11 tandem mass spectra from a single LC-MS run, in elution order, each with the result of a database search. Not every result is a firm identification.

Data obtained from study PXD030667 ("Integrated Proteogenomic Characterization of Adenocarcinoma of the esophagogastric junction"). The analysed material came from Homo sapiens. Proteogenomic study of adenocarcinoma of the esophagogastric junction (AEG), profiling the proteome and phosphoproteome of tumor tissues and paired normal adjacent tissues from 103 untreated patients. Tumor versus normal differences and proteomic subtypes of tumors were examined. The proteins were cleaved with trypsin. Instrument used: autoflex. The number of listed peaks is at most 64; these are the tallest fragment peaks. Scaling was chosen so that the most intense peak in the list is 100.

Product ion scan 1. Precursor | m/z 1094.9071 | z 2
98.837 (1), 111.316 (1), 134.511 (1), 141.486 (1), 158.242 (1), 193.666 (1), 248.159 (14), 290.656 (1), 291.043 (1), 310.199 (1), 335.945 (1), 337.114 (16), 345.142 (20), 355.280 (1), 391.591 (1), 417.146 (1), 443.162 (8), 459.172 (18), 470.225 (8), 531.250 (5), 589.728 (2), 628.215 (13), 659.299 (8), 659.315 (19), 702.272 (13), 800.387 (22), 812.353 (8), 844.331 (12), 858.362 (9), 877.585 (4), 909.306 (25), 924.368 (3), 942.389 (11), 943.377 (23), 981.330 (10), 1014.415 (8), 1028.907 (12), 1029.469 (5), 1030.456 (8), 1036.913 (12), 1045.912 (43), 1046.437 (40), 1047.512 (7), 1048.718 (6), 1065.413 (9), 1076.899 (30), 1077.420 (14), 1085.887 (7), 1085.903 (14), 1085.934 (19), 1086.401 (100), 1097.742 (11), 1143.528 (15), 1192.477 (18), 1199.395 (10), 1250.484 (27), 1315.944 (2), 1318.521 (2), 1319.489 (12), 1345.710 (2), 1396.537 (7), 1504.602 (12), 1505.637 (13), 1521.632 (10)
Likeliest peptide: ENQS[Phospho]EGKGSDSDSEGDNPEK
ID confidence: leaning
Next best: ENQSEGKGS[Phospho]DSDSEGDNPEK (doubtful)
Peak assignments for the leading candidate: y4-NH3 at 470.23, y6 at 659.30, b8-H3PO4 at 812.35, y8-NH3 at 858.36, y18-H3PO4(2+) at 924.37, b10-H3PO4 at 1014.42, prec-H3PO4(2+) at 1045.91, y10 at 1077.42, prec-H2O(2+) at 1085.90, prec-NH3(2+) at 1086.40, y11 at 1192.48, y13-H2O at 1318.52, y13-NH3 at 1319.49, y15-NH3 at 1504.60, y15 at 1521.63

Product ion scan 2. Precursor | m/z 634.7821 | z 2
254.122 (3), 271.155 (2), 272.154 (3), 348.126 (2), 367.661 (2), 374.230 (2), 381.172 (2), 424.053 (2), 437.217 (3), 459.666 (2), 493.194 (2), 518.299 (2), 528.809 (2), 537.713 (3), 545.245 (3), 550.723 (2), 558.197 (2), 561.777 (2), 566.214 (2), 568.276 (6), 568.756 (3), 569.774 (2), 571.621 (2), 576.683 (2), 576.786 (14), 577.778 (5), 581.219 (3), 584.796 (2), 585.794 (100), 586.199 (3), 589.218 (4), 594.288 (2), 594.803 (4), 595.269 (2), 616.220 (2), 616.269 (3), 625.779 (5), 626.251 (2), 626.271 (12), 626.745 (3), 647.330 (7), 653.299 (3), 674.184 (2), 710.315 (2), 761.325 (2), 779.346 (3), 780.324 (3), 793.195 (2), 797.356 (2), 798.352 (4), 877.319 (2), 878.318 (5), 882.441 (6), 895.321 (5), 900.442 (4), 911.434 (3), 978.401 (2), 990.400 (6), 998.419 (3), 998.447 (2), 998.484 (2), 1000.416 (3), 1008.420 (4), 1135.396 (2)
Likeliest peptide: NRPS[Phospho]SEGSINK
ID confidence: tentative
Next best: NRPSS[Phospho]EGSINK (tentative)
Peak assignments for the leading candidate: b2-NH3 at 254.12, b2 at 271.16, b4-H3PO4 at 437.22, y5 at 518.30, y10-H2O(2+) at 568.76, prec-H3PO4(2+) at 585.79, prec-H2O(2+) at 625.78, prec-NH3(2+) at 626.27, y6 at 647.33, b6-H3PO4 at 653.30, b7-H3PO4 at 710.32, b8-H3PO4 at 797.36, b8-H2O at 877.32, b8-NH3 at 878.32, b8 at 895.32, y9-H3PO4 at 900.44, b9-H2O at 990.40, y9 at 998.42, b9 at 1008.42

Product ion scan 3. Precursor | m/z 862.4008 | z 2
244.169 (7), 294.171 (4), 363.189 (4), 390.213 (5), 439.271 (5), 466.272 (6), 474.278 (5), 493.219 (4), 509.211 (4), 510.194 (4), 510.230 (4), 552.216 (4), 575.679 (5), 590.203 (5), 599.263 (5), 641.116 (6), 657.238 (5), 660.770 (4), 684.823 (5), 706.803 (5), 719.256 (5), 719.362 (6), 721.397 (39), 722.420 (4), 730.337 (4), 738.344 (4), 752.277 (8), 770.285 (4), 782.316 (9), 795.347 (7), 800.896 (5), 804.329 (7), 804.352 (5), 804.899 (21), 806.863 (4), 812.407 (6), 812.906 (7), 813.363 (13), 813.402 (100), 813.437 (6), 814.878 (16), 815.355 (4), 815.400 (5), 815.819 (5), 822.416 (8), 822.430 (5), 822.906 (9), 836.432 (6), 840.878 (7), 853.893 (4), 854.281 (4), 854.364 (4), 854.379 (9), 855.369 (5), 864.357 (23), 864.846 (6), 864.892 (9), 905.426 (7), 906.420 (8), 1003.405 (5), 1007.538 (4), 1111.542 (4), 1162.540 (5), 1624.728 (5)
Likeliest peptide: RHS[Phospho]EQVANGPTPPPR isolated at M+1
ID confidence: leaning
Peak assignments: b2 at 294.17, b3-H3PO4 at 363.19, y4 at 466.27, b4 at 590.20, y13-NH3(2+) at 706.80, b6-H3PO4 at 719.36, y7 at 721.40, prec-H3PO4(2+) at 812.91, prec-H3PO4(2+) isotope at 813.40

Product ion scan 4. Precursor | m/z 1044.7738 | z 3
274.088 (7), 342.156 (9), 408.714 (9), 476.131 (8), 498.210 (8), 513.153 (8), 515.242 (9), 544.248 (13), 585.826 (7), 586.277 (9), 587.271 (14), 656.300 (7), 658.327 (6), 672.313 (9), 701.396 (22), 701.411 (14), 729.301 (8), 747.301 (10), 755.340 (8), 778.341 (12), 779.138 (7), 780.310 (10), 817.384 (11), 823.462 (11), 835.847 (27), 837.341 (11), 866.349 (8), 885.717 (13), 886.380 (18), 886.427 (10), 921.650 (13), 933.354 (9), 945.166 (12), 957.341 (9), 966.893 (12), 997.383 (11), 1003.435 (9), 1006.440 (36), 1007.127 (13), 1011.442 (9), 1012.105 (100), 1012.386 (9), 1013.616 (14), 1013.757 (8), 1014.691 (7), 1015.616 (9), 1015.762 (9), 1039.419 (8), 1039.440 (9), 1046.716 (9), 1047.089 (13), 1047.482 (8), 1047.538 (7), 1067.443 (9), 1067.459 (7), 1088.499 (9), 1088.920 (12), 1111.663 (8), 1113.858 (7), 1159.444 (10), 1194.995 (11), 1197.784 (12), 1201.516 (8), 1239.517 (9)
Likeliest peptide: KEEQAASAAAEDTC[Carbamidomethyl]DVGVSS[Phospho]DDDKGAQAAR
ID confidence: tentative
Next best: KEEQAASAAAEDTC[Carbamidomethyl]DVGVS[Phospho]SDDDKGAQAAR (doubtful); KEEQAASAAAEDT[Phospho]C[Carbamidomethyl]DVGVSSDDDKGAQAAR (doubtful)
Peak assignments for the leading candidate: y8(2+) at 408.71, b4-NH3 at 498.21, b4 at 515.24, b5 at 586.28, y7 at 701.41, y15(2+) at 778.34, b15-H2O(2+) at 780.31, y16(2+) at 835.85, b9 at 886.43, prec-H3PO4(3+) at 1012.11, y20-H3PO4(2+) at 1039.44, y22(2+) at 1159.44, y23(2+) at 1195.00, b12 at 1201.52

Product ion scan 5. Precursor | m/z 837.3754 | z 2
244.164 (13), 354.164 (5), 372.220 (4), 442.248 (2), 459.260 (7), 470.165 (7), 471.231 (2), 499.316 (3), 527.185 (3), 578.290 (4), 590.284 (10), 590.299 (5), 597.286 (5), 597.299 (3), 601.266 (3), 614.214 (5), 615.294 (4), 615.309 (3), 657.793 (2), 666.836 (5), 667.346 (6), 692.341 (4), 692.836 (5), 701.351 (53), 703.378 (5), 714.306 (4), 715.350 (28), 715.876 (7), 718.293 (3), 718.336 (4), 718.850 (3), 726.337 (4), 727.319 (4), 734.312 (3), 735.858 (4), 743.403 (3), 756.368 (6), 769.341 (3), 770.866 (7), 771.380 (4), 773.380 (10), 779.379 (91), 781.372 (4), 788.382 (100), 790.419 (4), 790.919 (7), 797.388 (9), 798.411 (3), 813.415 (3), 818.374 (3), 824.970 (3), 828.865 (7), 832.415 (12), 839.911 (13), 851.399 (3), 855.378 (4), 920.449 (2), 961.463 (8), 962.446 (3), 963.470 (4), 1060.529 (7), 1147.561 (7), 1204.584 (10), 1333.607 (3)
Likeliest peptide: SSS[Phospho]KGSVEEIMSQPK
ID confidence: tentative
Next best: S[Phospho]SSKGSVEEIMSQPK (doubtful); SS[Phospho]SKGSVEEIMSQPK (doubtful)
Peak assignments for the leading candidate: y2 at 244.16, y3 at 372.22, y4 at 459.26, b4 at 470.17, b5 at 527.19, y5 at 590.30, b6 at 614.21, b7-H3PO4 at 615.31, y12(2+) at 666.84, y13-H3PO4(2+) at 701.35, y6 at 703.38, prec-H3PO4(2+) at 788.38, prec-NH3(2+) at 828.87, y7 at 832.42, y8 at 961.46, y9 at 1060.53, y10 at 1147.56, y11 at 1204.58

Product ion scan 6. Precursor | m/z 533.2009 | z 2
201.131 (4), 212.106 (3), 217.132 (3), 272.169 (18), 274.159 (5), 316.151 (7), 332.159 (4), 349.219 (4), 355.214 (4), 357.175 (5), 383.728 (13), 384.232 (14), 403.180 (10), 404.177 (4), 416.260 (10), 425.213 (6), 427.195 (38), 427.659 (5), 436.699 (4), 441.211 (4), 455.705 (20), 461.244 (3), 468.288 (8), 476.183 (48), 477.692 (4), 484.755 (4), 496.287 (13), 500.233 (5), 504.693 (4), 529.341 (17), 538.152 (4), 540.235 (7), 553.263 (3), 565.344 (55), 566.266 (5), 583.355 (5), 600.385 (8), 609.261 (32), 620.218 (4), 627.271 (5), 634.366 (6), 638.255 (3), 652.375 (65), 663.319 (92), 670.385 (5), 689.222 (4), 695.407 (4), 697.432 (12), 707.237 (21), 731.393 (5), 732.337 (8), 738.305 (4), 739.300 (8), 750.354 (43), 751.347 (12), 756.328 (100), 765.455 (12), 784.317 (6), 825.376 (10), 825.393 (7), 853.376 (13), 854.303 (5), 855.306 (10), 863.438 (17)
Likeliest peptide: GGPFS[Phospho]DSYR
ID confidence: confident
Peak assignments: b3 at 212.11, y3 at 425.21, y7-H3PO4(2+) at 427.20, y6(2+) at 427.66, y8-H3PO4(2+) at 455.71, y7(2+) at 476.18, y8(2+) at 504.69, y4 at 540.24, y5-H3PO4 at 609.26, y5-H2O at 689.22, y5 at 707.24, y6-H3PO4 at 756.33, y7-H3PO4 at 853.38, y6 at 854.30

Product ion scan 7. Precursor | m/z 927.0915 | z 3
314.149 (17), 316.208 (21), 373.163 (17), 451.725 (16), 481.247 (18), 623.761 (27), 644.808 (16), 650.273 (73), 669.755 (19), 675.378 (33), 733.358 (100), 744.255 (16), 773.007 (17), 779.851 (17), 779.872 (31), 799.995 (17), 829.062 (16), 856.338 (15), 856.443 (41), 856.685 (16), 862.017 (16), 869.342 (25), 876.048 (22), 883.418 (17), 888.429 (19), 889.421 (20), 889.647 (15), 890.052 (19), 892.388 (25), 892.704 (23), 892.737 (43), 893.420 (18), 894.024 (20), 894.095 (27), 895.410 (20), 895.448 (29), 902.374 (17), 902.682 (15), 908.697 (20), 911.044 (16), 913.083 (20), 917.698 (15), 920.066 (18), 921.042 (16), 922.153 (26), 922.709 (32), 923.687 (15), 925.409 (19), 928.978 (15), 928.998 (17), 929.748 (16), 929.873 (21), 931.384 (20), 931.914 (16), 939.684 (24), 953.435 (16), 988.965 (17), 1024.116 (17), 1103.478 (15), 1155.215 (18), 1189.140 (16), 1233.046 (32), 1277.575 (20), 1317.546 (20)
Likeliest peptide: KPWTC[Carbamidomethyl]FPKPSNSQPTS[Phospho]PSLEDPAK
ID confidence: tentative
Next best: KPWTC[Carbamidomethyl]FPKPSNSQPT[Phospho]SPSLEDPAK (doubtful)
Peak assignments for the leading candidate: b13(2+) at 779.87, y8 at 856.44, y17(2+) at 931.91, b16-H2O(2+) at 953.44, b21(2+) at 1233.05, y22(2+) at 1277.58

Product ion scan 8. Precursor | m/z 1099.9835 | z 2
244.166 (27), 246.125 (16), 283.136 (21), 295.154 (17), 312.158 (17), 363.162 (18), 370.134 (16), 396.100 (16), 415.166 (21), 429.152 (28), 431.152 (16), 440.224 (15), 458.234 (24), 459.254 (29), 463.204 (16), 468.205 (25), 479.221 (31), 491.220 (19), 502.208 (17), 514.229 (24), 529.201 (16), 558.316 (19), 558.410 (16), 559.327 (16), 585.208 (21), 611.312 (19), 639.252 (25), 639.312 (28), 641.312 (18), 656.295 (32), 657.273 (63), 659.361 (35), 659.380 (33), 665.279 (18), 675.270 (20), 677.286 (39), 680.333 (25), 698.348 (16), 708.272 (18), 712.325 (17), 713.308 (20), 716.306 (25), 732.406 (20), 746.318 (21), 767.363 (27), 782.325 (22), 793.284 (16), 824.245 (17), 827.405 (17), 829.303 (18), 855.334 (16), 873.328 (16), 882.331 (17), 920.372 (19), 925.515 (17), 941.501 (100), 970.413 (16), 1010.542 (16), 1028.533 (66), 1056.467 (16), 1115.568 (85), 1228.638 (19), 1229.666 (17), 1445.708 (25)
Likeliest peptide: [Gln->pyro-Glu]-QISS[Phospho]SSTGC[Carbamidomethyl]LSSPNATVQSPK
ID confidence: tentative
Next best: [Gln->pyro-Glu]-QISSS[Phospho]STGC[Carbamidomethyl]LSSPNATVQSPK (doubtful); [Gln->pyro-Glu]-QISSSS[Phospho]TGC[Carbamidomethyl]LSSPNATVQSPK (doubtful)
Peak assignments for the leading candidate: y2 at 244.17, b3 at 312.16, y4 at 459.25, b5-H3PO4 at 468.21, y5 at 558.32, int. PNATVQ at 611.31, b7-H3PO4 at 656.30, y6 at 659.38, b8-H3PO4 at 713.31, b8-H2O at 793.28, b9-H3PO4 at 873.33, y9 at 941.50, y10-H2O at 1010.54, y10 at 1028.53, y11 at 1115.57, y12 at 1228.64, y14 at 1445.71

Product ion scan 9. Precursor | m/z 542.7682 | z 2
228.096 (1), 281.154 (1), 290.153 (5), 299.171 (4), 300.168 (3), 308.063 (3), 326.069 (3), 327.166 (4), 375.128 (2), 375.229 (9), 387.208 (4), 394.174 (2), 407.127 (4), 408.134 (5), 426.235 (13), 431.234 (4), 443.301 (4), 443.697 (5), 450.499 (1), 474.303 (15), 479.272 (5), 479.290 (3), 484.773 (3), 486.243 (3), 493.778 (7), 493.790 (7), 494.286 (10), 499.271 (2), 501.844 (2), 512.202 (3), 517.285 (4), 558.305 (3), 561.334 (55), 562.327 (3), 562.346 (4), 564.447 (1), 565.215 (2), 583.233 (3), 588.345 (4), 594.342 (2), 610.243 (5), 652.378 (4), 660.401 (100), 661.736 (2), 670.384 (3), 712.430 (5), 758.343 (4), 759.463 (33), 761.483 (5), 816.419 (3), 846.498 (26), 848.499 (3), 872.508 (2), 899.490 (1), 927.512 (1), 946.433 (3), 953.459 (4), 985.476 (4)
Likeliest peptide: S[Phospho]ASVVSVISR
ID confidence: confident
Peak assignments: b3-H3PO4 at 228.10, b3-H2O at 308.06, b3 at 326.07, b4-H3PO4 at 327.17, y3 at 375.23, b4-H2O at 407.13, b5-H3PO4 at 426.24, y4 at 474.30, prec-H3PO4(2+) at 493.79, y5 at 561.33, y6 at 660.40, y7 at 759.46, y8 at 846.50

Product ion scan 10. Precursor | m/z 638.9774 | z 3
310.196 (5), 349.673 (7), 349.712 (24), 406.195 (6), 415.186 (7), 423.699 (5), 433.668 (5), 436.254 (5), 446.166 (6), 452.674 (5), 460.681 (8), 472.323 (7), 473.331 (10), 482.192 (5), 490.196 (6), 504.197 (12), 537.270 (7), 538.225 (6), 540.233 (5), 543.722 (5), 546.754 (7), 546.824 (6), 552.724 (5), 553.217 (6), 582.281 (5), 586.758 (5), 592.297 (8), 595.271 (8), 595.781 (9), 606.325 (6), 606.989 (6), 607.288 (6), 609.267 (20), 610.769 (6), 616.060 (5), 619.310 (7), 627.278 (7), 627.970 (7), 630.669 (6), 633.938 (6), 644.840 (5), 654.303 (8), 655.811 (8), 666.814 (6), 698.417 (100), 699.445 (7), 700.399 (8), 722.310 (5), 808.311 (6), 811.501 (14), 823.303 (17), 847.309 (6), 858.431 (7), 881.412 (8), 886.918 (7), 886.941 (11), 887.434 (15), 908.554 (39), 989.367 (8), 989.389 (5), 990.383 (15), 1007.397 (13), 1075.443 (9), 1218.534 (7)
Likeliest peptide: AAGGNS[Phospho]REPSPLPELALR
ID confidence: fairly confident
Peak assignments: y6(2+) at 349.71, b9(2+) at 460.68, y4 at 472.32, b10(2+) at 504.20, b11-H2O(2+) at 543.72, y10(2+) at 546.82, b11(2+) at 552.72, prec-H3PO4(3+) at 606.33, b12(2+) at 609.27, y6 at 698.42, b14(2+) at 722.31, y7 at 811.50, b8 at 823.30, y15(2+) at 858.43, y16(2+) at 886.94, y8 at 908.55, b10-H2O at 989.39, b10-NH3 at 990.38, b10 at 1007.40

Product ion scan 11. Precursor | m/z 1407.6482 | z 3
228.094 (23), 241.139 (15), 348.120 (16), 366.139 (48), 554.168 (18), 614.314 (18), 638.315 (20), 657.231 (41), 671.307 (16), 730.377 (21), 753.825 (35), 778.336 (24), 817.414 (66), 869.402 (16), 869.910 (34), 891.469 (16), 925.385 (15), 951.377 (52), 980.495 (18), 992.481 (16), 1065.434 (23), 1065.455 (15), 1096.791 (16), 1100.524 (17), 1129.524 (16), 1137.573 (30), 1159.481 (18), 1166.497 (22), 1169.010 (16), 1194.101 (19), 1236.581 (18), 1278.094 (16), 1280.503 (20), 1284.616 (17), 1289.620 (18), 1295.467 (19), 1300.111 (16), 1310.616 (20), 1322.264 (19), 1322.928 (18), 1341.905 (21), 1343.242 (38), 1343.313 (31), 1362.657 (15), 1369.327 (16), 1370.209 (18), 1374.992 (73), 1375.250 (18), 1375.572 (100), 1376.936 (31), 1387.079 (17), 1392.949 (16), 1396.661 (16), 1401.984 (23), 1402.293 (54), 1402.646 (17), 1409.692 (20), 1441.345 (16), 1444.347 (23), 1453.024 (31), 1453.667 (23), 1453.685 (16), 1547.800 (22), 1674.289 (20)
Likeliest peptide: AVSPPHLDGPPS[Phospho]PRS[Phospho]PVIGSEVFLPNSNHVASGAGEAEER
ID confidence: doubtful
Next best: AVSPPHLDGPPS[Phospho]PRSPVIGSEVFLPNSNHVAS[Phospho]GAGEAEER (doubtful); AVSPPHLDGPPS[Phospho]PRSPVIGS[Phospho]EVFLPNSNHVASGAGEAEER (doubtful); AVSPPHLDGPPSPRS[Phospho]PVIGSEVFLPNSNHVAS[Phospho]GAGEAEER (doubtful)
Peak assignments for the leading candidate: b8 at 817.41, y17(2+) at 869.40, y19(2+) at 992.48, y21(2+) at 1100.52, b12-H3PO4 at 1137.57, prec-H3PO4(3+) at 1374.99, prec-NH3(3+) at 1401.98, y31(2+) at 1674.29